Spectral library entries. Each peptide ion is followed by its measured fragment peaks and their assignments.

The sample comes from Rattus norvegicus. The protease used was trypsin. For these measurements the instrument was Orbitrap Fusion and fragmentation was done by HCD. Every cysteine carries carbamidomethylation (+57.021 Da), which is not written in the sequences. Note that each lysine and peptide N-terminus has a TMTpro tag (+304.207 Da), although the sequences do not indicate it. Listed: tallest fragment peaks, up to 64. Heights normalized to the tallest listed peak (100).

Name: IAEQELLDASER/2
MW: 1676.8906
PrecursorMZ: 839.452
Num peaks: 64
136.076 3
158.092 4 y1-NH3
173.498 18
173.503 5
175.119 30 y1
230.170 9
232.177 11
258.108 4 int(EQ)
269.124 4
287.135 3 y2-NH3
304.162 3 y2
305.214 23 cleaved tag
329.145 3 int(AEQ)
348.257 7
369.225 3
371.193 3 int(QEL)
373.722 3
374.167 4 y3-NH3
388.288 4
390.304 19 a1
391.193 6 y3
418.298 30 b1
438.243 5
444.220 5 y4-H2O
445.204 3 y4-NH3
451.320 15
458.171 3
458.188 3 int(AEQE)
462.230 100 y4
489.335 14 b2
494.786 4
548.372 3
560.232 3 y5-NH3
562.316 4
577.258 6 y5
590.384 3 a3
598.388 5
618.378 12 b3
690.342 3 y6
733.434 4
746.437 8 b4
774.395 6
803.425 13 y7
807.926 4
830.445 4 parent-H2O^2
875.478 18 b5
932.469 5 y8
988.564 8 b6
1043.503 3 y9-NH3
1060.525 10 y9
1101.640 3 b7
1131.651 6
1189.568 6 y10
1216.674 8 b8
1260.607 17 y11
1373.692 4
1446.725 5
1499.751 5
1500.740 13
1505.757 3
1517.764 91
1522.780 3
1523.776 14
1546.763 8
Match confidence: confident

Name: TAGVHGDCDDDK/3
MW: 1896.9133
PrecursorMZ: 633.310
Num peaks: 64
156.077 4
173.150 4
173.499 21
175.119 7
195.088 14 int(HG)
230.170 23
232.177 4
233.181 9
276.065 4 int(DC)
292.105 4
305.215 19 cleaved tag
310.115 12 int(HGD)
322.241 4
323.225 19
362.236 6
371.731 5
385.728 31 b5^2
388.288 17
391.092 4 int(DCD)
406.262 18 b1
414.239 6 b6^2
420.242 8
434.258 4
442.149 5
451.320 49 y1
471.752 21 b7^2
477.299 11 b2
500.753 4
519.299 5
533.322 4
534.321 100 b3
537.770 9
563.799 4
566.347 20 y2
576.813 23
585.172 8
605.394 48
609.280 5 b9^2
611.805 9
627.309 5 parent-H2O^3
666.794 7 b10^2
681.374 25 y3
700.199 9
724.308 9 b11^2
742.452 6 a5
770.448 14 b5
796.400 14 y4
797.363 5
815.228 11
845.478 4
860.386 4
863.393 4
868.893 4
869.395 11
870.903 8
871.955 5
942.496 5 b7
956.433 8 y5
1071.458 8 y6
1106.580 4
1108.588 8
1110.422 4
1128.479 26 y7
1265.540 4 y8
Match confidence: confident